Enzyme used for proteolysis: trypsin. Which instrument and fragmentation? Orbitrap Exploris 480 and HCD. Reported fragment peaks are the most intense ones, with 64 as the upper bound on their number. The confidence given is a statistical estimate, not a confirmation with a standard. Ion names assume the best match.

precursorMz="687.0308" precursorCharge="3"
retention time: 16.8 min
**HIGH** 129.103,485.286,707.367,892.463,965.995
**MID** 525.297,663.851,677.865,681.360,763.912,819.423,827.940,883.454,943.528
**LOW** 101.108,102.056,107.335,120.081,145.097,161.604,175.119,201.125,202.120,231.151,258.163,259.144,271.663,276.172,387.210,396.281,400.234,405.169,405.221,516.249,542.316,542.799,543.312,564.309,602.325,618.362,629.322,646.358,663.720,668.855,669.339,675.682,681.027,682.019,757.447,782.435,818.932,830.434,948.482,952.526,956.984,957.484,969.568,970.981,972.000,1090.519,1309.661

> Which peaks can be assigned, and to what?
a1: 101.108
imm(E): 102.056
imm(F): 120.081
y1: 175.119
internal LS: 201.125
b2-18: 258.163
b2-17: 259.144
y4^2+: 271.663
b2: 276.172
b3-18: 387.210
y7^2+: 400.234
b3: 405.221
y9^2+: 485.286
b4-17: 516.249
y4-17: 525.297
y4: 542.316
y10^2+: 542.799
a5: 618.362
b5: 646.358
y12^2+: 663.851
precursor-18^3+: 681.027
precursor-17^3+: 681.360
y13^2+: 707.367
y14^2+: 763.912
y7-17: 782.435
y15-18^2+: 818.932
y15-17^2+: 819.423
y15^2+: 827.940
y16-18^2+: 883.454
y16^2+: 892.463
y9-17: 952.526
y17-18^2+: 956.984
b8-18: 957.484
y17^2+: 965.995
y9: 969.568
b9: 1090.519
y12-17: 1309.661

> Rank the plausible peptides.
KFEQLSNQDGLTGVPNRR [99%]